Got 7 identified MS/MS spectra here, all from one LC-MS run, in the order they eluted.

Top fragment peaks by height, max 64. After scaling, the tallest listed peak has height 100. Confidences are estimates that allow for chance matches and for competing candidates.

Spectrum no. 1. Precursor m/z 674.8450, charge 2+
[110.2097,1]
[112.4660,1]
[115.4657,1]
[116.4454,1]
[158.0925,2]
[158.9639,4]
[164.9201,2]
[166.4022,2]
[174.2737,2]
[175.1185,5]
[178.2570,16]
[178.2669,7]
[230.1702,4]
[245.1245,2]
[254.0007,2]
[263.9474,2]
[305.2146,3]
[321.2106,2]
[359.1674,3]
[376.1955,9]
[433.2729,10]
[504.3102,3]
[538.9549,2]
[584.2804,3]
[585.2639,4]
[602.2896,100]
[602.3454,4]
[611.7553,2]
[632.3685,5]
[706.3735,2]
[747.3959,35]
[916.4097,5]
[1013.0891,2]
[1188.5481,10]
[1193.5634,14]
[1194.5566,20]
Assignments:
- y1+ +R, 175.1185
- y3+ +NS, 376.1955
- y5+ +PE, 602.2896
- y8+ +AQD, 916.4097
- b1+ +[+304.2071]-Q, 433.2729
- b2+ +A, 504.3102
- b3+ +Q, 632.3685
- b4+ +D, 747.3959
- y1-NH3+, 158.0925
- y2-NH3+, 245.1245
- y5-H2O+, 584.2804
- y5-NH3+, 585.2639
- whole tag, 305.2146
Interpretation: [+304.2071]-QAQDPENSR
Confidence: 99%

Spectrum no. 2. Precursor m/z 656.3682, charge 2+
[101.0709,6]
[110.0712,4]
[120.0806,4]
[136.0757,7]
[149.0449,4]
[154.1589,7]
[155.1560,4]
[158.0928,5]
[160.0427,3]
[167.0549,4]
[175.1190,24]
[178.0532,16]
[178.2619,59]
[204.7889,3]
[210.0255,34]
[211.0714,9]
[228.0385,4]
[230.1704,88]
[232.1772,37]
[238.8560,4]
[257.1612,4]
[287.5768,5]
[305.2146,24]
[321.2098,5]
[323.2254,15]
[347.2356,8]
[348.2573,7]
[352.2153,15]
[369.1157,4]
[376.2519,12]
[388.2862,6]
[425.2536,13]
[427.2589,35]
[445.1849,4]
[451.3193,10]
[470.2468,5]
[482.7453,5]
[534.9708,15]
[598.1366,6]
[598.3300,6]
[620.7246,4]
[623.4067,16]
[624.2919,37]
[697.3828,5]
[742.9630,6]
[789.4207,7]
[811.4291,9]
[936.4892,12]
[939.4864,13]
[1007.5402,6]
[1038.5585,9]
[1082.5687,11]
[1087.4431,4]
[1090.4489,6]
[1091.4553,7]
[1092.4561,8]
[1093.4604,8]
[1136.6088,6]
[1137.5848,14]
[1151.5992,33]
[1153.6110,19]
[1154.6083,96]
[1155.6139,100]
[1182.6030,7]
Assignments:
- y1+ +R, 175.1190
- y7+, 789.4207
- y8+ +F, 936.4892
- b1+ +[+304.2071]-A, 376.2519
- b4+ +FSS, 697.3828
- b5+ +N, 811.4291
- b6+ +Q, 939.4864
- b7+ +V, 1038.5585
- y1-NH3+, 158.0928
- y2-NH3+, 257.1612
- y5-NH3+, 598.3300
- a1+, 348.2573
- Q immonium, 101.0709
- F immonium, 120.0806
- whole tag, 305.2146
Interpretation: [+304.2071]-AFSSNQVVR
Confidence: 90%

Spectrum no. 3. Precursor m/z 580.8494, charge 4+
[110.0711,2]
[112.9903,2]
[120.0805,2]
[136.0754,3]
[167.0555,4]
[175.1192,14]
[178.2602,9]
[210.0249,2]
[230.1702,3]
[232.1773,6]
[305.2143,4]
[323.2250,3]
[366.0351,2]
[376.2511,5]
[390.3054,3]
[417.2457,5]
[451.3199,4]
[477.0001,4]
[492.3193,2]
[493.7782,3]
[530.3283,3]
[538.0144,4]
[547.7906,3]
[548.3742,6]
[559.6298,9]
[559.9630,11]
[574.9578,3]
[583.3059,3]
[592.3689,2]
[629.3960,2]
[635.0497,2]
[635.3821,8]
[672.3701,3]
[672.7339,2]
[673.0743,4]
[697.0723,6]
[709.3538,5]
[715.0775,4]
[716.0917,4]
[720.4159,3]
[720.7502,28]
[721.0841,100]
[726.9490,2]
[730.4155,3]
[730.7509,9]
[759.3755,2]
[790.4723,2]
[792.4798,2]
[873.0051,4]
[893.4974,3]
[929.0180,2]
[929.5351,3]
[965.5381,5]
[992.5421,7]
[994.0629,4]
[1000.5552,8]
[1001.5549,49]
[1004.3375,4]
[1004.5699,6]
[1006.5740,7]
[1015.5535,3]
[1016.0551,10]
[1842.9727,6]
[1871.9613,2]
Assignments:
- y1+ +R, 175.1192
- y3+ +IE, 417.2457
- y5+ +YE, 709.3538
- b1+ +[+304.2071]-A, 376.2511
- b6+++, 538.0144
- b7+++ +Y, 592.3689
- b8+++ +E, 635.3821
- b9+++ +I, 673.0743
- b10+++ +E, 716.0917
- Y immonium, 136.0754
- whole tag, 305.2143
Interpretation: [+304.2071]-AIK[+304.2071]EK[+304.2071]EYEIER
Confidence: 90%

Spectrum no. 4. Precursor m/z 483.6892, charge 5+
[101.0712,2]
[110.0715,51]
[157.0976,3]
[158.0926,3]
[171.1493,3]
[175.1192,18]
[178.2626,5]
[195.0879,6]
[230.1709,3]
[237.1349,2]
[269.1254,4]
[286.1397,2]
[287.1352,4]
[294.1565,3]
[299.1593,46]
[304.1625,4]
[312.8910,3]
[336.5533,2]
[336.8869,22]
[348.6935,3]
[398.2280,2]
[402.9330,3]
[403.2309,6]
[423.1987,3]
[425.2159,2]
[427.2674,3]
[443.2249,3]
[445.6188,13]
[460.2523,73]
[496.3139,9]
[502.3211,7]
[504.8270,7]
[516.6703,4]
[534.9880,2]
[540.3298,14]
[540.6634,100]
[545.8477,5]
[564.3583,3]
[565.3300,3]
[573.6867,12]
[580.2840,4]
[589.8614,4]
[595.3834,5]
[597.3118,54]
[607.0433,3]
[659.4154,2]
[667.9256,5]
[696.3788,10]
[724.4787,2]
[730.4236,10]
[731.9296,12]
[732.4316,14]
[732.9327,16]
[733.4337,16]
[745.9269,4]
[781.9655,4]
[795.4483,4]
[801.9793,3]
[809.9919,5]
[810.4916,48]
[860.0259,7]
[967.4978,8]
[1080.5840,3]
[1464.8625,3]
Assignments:
- y1+ +R, 175.1192
- y2+ +E, 304.1625
- y3+ +V, 403.2309
- y4+ +G, 460.2523
- y5+ +H, 597.3118
- y5++, 299.1593
- y6+ +V, 696.3788
- y6++, 348.6935
- y7+ +V, 795.4483
- y7++, 398.2280
- y9+ +GD, 967.4978
- y10+ +L, 1080.5840
- b3++ +[+304.2071]-RK[+304.2071]D, 504.8270
- b3+++, 336.8869
- b5+++ +VV, 402.9330
- b6++ +Q, 667.9256
- b6+++, 445.6188
- b8+++ +LG, 502.3211
- b9++ +D, 810.4916
- b9+++, 540.6634
- b10++ +V, 860.0259
- b10+++, 573.6867
- y1-NH3+, 158.0926
- y2-NH3+, 287.1352
- y4-NH3+, 443.2249
- y5-NH3+, 580.2840
- b3-NH3++, 496.3139
- b4-NH3++, 545.8477
- b5-NH3++, 595.3834
- b6-NH3++, 659.4154
- b9-NH3++, 801.9793
- internal GV, 157.0976
- internal HG, 195.0879
- internal VH, 237.1349
- internal LGD, 286.1397
- internal VHG, 294.1565
- internal HGVE, 423.1987
- Q immonium, 101.0712
- H immonium, 110.0715
Interpretation: [+304.2071]-RK[+304.2071]DVVQLGDVVHGVER
Confidence: 99%

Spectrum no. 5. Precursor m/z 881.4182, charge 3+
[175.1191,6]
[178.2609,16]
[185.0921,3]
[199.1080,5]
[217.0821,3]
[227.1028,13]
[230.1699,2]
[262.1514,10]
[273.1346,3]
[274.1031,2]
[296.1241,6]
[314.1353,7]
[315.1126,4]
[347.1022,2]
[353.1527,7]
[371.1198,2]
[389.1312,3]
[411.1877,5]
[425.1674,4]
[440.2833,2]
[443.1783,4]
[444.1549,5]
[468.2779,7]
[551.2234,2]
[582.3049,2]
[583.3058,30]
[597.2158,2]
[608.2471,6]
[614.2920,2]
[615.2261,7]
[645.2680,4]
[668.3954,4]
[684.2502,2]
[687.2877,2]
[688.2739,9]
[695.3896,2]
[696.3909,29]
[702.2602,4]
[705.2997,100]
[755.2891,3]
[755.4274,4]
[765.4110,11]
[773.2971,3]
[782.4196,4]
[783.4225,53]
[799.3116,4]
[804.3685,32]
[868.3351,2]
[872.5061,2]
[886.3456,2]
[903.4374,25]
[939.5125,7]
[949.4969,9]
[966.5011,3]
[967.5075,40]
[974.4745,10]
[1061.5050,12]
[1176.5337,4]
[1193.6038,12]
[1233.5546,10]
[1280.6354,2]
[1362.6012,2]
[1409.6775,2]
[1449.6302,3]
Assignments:
- y1+ +R, 175.1191
- y2+ +S, 262.1514
- y4+ +C[+57.0215]E, 551.2234
- y5+ +G, 608.2471
- y6+ +P, 705.2997
- y6++, 353.1527
- y7+ +V, 804.3685
- y8+ +V, 903.4374
- y9+ +A, 974.4745
- y10+ +S, 1061.5050
- y11+ +D, 1176.5337
- y12+ +G, 1233.5546
- y13+ +E, 1362.6012
- y14+ +S, 1449.6302
- b1+ +[+304.2071]-Y, 468.2779
- b2+ +D, 583.3058
- b3+ +I, 696.3909
- b4+ +S, 783.4225
- b6+ +PS, 967.5075
- b8+ +PE, 1193.6038
- b9+ +S, 1280.6354
- b10+ +E, 1409.6775
- y6-H2O+, 687.2877
- y6-NH3+, 688.2739
- b4-H2O+, 765.4110
- b6-H2O+, 949.4969
- a1+, 440.2833
- a3+, 668.3954
- a4+, 755.4274
- a6+, 939.5125
- internal SP, 185.0921
- internal PE-CO, 199.1080
- internal ES, 217.0821
- internal PE, 227.1028
- internal SEG, 274.1031
- internal SPE-H2O, 296.1241
- internal SPE, 314.1353
- internal PGC[+57.0215], 315.1126
- internal GC[+57.0215]E, 347.1022
- internal SEGD, 389.1312
- internal PSPE, 411.1877
- internal PESE, 443.1783
- internal PGC[+57.0215]E, 444.1549
- internal PESEGD, 615.2261
Interpretation: [+304.2071]-YDISPSPESEGDSAVVPGC[+57.0215]ESR
Confidence: 90%

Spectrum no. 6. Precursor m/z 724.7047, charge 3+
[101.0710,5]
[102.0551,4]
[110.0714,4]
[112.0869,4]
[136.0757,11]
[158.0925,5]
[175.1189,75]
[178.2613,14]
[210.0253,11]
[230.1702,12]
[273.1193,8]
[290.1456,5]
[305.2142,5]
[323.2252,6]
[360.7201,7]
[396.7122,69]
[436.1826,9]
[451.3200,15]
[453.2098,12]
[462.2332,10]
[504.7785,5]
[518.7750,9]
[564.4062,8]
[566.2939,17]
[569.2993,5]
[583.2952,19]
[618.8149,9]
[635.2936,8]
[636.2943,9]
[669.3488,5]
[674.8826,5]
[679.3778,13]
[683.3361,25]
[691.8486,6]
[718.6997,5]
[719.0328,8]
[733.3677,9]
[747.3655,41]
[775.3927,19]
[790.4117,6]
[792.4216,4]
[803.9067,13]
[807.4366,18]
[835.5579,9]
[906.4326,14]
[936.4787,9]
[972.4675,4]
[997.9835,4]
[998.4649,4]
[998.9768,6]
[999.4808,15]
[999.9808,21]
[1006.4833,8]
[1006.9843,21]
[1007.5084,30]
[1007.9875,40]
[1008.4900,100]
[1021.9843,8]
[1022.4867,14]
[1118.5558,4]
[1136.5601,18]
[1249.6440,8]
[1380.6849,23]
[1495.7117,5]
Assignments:
- y1+ +R, 175.1189
- y2+ +D, 290.1456
- y3+ +Y, 453.2098
- y4+ +I, 566.2939
- y5+ +I, 679.3778
- y6+ +Q, 807.4366
- y7+ +E, 936.4787
- y8+ +A, 1007.5084
- y9+ +E, 1136.5601
- y10+ +I, 1249.6440
- y11+ +M, 1380.6849
- y12+ +D, 1495.7117
- b4+, 792.4216
- b4++, 396.7122
- b5++ +M, 462.2332
- b6++ +I, 518.7750
- b7++ +E, 583.2952
- b8++ +A, 618.8149
- b9++ +E, 683.3361
- b10++ +Q, 747.3655
- b11++ +I, 803.9067
- y1-NH3+, 158.0925
- y2-NH3+, 273.1193
- y3-NH3+, 436.1826
- y6-NH3+, 790.4117
- y9-H2O+, 1118.5558
- b4-NH3+, 775.3927
- b5-NH3+, 906.4326
- precursor-H2O+++, 718.6997
- precursor-NH3+++, 719.0328
- Q immonium, 101.0710
- E immonium, 102.0551
- R-NH3 immonium, 112.0869
- Y immonium, 136.0757
- whole tag, 305.2142
Interpretation: [+304.2071]-SREDMIEAEQIIYDR
Confidence: 99%

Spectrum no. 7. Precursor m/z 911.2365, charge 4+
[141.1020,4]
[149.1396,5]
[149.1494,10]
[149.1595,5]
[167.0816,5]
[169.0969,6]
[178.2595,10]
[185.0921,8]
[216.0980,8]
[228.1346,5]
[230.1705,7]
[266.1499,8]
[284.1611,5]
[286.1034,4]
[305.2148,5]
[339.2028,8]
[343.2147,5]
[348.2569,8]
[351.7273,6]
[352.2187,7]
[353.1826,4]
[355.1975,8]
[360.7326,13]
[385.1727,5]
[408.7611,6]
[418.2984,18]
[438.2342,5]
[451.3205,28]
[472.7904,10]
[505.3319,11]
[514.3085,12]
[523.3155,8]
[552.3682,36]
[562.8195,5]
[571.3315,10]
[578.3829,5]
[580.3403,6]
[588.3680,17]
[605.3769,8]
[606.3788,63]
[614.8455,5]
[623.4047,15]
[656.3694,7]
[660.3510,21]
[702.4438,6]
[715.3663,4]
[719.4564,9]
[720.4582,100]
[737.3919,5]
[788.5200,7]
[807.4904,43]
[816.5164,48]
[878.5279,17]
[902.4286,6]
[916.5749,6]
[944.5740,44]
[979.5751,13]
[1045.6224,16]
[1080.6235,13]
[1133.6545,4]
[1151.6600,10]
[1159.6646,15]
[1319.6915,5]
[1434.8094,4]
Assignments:
- y1+ +K[+304.2071], 451.3205
- y2+ +T, 552.3682
- y3+ +A, 623.4047
- y4+ +P, 720.4582
- y4++, 360.7326
- y5+ +S, 807.4904
- y6+ +A, 878.5279
- y7+ +T, 979.5751
- y8+ +T, 1080.6235
- y9+ +A, 1151.6600
- y12+ +PSV, 1434.8094
- b1+ +[+304.2071]-L, 418.2984
- b2+ +S, 505.3319
- b3+ +T, 606.3788
- b5+ +PL, 816.5164
- b6+ +Q, 944.5740
- b7+ +T, 1045.6224
- b8+ +N, 1159.6646
- b9+ +C[+57.0215], 1319.6915
- y4-H2O+, 702.4438
- y4-H2O++, 351.7273
- y4-NH3++, 352.2187
- y9-H2O+, 1133.6545
- b3-H2O+, 588.3680
- a3+, 578.3829
- a5+, 788.5200
- a6+, 916.5749
- internal PA-CO, 141.1020
- internal SP-H2O, 167.0816
- internal PA, 169.0969
- internal SP, 185.0921
- internal TN, 216.0980
- internal VQ, 228.1346
- internal PSV-H2O, 266.1499
- internal PSV, 284.1611
- internal PLQ, 339.2028
- internal PSVA, 355.1975
- whole tag, 305.2148
Interpretation: [+304.2071]-LSTPLQTNC[+57.0215]TASESVVQSPSVATTASPATK[+304.2071]
Confidence: 99%

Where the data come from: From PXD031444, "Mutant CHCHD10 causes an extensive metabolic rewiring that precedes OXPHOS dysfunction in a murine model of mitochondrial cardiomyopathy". This one is from Mus musculus. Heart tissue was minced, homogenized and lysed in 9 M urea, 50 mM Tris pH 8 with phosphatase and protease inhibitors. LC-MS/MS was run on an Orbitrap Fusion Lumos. Experimental condition: material: heart. Digested with trypsin. Acquired on Orbitrap Fusion Lumos with HCD.